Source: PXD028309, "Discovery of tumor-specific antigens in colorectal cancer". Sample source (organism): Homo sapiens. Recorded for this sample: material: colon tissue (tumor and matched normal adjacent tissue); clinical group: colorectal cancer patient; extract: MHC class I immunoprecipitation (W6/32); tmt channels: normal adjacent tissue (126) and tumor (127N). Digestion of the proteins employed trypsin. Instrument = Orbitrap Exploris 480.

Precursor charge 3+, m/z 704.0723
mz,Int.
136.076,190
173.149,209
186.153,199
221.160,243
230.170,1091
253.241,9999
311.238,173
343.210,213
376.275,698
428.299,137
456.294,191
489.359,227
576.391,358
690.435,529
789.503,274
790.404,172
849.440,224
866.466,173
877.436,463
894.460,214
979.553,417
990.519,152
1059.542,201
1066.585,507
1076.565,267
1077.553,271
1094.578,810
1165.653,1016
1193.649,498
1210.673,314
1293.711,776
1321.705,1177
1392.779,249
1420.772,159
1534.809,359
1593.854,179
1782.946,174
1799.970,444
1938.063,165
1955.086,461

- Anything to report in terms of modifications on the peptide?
  Reportable modification: yes; a TMT 6/10/11-plex tag on the N-terminus and a TMT 6/10/11-plex tag on K16.

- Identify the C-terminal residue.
  Lysine (K)

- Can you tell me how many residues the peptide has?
  Length: 16 residues.

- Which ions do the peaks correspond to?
  376.275 y(1), 489.359 y(2), 576.391 y(3), 690.435 y(4), 789.503 y(5), 894.460 b(7), 1094.578 b(9), 1193.649 b(10), 1321.705 b(11), 1420.772 b(12), 1534.809 b(13), 790.404 b(6)-NH3, 877.436 b(7)-NH3, 990.519 b(8)-NH3, 1076.565 b(9)-H2O, 1077.553 b(9)-NH3, 866.466 a(7), 1066.585 a(9), 1165.653 a(10), 1293.711 a(11), 1392.779 a(12), 136.076 Imm-Y, 230.170 whole tag

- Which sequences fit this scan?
  (tmt)-GSYRGGSISVQVNSIK(tmt)
Probability: 99%

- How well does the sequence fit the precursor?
  We calculate m/z 704.0722, so the error is +0.1 ppm.

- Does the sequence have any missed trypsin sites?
  1 skipped, after R4.

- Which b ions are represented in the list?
  b7, b9, b10, b11, b12 and b13.